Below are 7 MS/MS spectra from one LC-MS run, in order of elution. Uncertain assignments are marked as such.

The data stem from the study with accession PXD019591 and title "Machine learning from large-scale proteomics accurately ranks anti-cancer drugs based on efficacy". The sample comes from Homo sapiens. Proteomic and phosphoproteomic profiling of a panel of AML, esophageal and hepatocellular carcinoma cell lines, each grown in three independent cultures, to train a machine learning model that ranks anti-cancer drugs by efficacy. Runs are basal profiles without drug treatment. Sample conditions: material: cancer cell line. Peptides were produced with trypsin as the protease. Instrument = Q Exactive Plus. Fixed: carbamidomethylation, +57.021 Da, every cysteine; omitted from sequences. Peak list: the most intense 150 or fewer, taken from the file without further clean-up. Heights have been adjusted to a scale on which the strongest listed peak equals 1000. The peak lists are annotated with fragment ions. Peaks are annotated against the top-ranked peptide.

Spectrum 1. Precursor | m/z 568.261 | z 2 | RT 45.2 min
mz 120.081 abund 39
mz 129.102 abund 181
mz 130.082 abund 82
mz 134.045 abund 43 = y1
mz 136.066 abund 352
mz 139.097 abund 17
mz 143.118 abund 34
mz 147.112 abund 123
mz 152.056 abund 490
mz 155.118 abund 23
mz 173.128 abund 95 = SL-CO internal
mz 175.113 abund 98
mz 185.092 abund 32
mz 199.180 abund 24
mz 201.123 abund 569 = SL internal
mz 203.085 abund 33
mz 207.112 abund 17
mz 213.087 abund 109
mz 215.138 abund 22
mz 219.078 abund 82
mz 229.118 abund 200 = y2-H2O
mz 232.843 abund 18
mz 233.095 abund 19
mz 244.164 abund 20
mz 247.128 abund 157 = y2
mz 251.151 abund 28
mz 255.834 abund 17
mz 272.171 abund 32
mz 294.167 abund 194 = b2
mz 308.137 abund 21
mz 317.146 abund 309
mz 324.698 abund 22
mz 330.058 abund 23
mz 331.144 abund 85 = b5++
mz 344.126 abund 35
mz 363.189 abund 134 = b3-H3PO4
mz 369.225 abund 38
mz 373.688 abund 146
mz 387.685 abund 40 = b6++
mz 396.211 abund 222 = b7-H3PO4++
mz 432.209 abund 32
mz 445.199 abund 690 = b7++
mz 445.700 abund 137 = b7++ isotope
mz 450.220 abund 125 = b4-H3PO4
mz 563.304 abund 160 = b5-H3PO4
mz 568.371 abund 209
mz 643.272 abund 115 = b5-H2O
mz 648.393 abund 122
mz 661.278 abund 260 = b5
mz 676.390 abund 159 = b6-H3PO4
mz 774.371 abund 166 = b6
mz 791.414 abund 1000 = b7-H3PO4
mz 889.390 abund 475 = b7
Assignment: RHS(+79.97)SLIDID
Assignment confidence: 95%
Not ruled out: RHSS(+79.97)LIDID - 5%
Too few site-determining ions to place the modification firmly.
Backbone bonds with an ion: 5 of 8; Termini: one end was not made by the enzyme

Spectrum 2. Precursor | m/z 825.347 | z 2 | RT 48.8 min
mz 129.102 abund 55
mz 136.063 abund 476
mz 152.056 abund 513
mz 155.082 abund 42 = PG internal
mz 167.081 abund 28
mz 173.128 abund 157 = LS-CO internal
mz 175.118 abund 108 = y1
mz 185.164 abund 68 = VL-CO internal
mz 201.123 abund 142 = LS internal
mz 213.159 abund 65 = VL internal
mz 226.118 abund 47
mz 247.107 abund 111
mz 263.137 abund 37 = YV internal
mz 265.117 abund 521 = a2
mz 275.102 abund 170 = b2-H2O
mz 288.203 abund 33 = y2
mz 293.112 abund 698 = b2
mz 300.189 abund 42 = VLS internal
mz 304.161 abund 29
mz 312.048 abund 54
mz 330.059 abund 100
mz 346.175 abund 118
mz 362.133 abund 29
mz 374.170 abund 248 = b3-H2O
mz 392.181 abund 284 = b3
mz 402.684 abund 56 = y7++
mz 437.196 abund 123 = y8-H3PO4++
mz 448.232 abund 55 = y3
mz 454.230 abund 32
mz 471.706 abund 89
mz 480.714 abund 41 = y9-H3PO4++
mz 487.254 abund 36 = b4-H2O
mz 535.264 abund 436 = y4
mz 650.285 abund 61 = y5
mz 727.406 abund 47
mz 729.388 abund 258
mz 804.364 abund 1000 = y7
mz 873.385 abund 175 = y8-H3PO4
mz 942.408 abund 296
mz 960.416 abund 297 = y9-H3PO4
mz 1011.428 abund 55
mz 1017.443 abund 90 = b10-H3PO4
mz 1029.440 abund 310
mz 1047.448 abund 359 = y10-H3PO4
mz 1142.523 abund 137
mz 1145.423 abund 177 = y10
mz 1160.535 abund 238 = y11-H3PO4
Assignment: EYVLSSS(+79.97)PGDSCLR
Assignment confidence: 99%
Backbone bonds with an ion: 9 of 13; Termini: one end was not made by the enzyme

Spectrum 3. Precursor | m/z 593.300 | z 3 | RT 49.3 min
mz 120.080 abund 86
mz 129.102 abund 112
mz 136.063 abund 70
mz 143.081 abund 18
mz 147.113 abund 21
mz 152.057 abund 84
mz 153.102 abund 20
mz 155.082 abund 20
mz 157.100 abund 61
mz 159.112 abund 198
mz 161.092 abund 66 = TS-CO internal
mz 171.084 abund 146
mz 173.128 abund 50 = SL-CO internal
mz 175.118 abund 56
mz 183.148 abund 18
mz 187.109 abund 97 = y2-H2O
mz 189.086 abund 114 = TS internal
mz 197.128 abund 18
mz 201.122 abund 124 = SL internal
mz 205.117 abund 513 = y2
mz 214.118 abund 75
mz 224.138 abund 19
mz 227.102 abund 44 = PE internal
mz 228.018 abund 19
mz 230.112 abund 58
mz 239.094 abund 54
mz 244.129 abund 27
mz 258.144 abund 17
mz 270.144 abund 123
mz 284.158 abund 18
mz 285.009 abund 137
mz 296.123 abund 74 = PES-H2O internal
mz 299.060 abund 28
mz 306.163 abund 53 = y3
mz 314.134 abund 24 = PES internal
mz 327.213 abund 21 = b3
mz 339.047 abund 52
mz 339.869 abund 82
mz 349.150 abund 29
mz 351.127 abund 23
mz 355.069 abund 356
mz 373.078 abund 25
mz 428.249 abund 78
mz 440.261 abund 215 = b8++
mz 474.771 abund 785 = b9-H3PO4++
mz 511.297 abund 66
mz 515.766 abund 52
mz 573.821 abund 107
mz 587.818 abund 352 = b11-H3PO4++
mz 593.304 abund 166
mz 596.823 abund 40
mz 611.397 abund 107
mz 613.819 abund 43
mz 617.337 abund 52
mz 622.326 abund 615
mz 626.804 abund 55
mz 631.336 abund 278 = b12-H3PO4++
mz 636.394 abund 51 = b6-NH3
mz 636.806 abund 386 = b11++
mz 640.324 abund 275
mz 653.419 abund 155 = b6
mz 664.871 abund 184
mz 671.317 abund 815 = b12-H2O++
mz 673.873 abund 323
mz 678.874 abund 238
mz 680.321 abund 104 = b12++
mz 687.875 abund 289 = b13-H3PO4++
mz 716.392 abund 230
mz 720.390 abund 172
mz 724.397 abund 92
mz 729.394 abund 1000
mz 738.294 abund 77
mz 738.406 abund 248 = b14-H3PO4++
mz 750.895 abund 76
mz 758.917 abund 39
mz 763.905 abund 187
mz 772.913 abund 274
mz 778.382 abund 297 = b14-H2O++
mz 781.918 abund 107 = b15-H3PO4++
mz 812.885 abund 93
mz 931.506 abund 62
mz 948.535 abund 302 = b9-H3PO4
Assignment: RLGGLRPES(+79.97)PESLTSV
Assignment confidence: 99%
Backbone bonds with an ion: 7 of 15; Termini: one end was not made by the enzyme

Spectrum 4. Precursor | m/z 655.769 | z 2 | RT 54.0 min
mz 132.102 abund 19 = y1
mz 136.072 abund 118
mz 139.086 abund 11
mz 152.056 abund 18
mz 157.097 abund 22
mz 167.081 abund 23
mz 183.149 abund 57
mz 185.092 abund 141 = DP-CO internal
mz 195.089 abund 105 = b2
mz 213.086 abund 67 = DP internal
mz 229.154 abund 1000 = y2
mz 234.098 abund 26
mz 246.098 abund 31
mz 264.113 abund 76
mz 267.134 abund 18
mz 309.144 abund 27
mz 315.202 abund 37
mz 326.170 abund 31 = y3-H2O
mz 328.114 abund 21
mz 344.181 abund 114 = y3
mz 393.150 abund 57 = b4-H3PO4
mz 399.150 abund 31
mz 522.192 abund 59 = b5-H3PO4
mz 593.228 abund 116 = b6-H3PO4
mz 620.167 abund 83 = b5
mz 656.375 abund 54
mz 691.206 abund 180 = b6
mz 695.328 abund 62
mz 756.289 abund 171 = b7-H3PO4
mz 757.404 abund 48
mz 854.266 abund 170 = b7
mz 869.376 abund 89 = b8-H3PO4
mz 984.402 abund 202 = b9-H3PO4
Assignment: HGS(+79.97)EEAYIDPI
Assignment confidence: 99%
Backbone bonds with an ion: 7 of 10; Termini: one end was not made by the enzyme

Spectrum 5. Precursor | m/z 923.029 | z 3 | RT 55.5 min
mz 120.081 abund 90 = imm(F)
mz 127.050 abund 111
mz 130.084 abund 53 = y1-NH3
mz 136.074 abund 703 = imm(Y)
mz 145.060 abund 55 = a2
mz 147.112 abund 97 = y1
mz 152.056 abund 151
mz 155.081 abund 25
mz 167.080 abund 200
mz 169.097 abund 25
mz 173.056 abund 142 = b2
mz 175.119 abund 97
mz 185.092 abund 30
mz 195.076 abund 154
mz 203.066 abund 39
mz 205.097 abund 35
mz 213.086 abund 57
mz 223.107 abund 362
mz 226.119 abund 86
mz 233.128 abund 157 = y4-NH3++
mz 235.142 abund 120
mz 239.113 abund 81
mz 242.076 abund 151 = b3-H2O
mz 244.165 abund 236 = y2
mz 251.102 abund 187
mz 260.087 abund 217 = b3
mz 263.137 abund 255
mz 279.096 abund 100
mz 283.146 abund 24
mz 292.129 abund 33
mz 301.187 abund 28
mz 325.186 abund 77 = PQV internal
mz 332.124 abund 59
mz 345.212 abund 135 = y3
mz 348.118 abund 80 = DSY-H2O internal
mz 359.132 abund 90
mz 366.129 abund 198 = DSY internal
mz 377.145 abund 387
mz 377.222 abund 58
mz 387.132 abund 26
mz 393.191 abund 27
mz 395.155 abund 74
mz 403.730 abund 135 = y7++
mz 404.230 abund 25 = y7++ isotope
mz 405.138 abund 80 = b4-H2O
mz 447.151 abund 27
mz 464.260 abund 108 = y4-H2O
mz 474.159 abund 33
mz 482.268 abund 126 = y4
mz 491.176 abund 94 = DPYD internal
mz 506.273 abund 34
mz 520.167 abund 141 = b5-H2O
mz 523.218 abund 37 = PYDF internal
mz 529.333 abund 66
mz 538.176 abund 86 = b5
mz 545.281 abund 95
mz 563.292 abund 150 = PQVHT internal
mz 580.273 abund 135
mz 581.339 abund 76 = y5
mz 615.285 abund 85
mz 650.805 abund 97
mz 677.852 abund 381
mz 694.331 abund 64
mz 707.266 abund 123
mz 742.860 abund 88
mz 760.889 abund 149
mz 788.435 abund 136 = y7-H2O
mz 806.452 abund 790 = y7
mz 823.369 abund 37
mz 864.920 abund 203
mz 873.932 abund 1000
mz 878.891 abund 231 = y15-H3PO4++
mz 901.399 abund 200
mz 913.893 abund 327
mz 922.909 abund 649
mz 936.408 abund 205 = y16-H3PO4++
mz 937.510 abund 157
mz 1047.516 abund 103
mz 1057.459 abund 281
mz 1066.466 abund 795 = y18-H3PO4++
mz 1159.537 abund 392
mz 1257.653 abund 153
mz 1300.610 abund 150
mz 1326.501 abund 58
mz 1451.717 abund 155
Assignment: GDSYDPYDFS(+79.97)DTEEEMPQVHTPK
Assignment confidence: 60%
Not ruled out: GDSYDPYDFSDT(+79.97)EEEMPQVHTPK - 35%
Too few site-determining ions to place the modification firmly.

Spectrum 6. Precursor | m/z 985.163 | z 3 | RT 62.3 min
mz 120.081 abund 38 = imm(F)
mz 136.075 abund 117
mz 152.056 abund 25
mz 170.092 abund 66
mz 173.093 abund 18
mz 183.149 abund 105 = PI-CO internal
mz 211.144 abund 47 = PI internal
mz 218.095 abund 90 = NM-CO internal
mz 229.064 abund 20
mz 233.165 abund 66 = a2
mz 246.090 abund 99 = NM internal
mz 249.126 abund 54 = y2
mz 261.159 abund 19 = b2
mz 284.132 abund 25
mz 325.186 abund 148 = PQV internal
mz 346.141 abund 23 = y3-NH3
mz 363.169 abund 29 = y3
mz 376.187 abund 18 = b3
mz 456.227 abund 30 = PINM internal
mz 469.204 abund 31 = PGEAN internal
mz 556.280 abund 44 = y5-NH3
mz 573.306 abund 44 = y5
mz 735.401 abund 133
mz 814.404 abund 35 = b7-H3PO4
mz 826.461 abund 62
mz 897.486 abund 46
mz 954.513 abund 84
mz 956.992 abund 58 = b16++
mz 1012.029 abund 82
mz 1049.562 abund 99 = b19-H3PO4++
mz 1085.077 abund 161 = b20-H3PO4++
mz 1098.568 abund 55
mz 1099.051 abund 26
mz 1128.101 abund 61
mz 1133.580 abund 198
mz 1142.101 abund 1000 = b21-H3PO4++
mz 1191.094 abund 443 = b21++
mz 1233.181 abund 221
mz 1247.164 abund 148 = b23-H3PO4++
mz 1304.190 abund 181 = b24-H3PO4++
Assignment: LFDQQLS(+79.97)PGLRPRPQVPGEANPINMV
Assignment confidence: 90%
Backbone bonds with an ion: 6 of 25; Termini: one end was not made by the enzyme

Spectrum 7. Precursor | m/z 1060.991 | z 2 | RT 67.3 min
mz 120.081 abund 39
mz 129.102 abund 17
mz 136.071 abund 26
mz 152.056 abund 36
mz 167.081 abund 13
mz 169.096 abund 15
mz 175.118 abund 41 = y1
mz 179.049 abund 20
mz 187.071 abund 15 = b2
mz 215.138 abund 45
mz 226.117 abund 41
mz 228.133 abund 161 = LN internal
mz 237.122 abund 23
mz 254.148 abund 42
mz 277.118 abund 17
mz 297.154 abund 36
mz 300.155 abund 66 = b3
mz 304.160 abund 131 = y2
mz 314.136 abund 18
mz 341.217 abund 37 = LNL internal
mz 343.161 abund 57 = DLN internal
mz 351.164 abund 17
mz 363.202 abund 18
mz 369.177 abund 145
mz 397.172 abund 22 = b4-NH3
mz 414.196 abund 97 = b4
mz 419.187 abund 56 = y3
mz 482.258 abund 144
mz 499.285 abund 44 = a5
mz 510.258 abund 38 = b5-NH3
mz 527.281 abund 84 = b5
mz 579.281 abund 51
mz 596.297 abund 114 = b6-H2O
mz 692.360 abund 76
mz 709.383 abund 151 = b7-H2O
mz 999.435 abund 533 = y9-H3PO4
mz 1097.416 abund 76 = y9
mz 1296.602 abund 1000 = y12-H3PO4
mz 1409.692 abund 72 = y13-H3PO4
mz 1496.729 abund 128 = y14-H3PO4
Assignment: ADLNLSLPSIPEVAS(+79.97)DDER
Assignment confidence: 99%
Backbone bonds with an ion: 8 of 18; Termini: one end was not made by the enzyme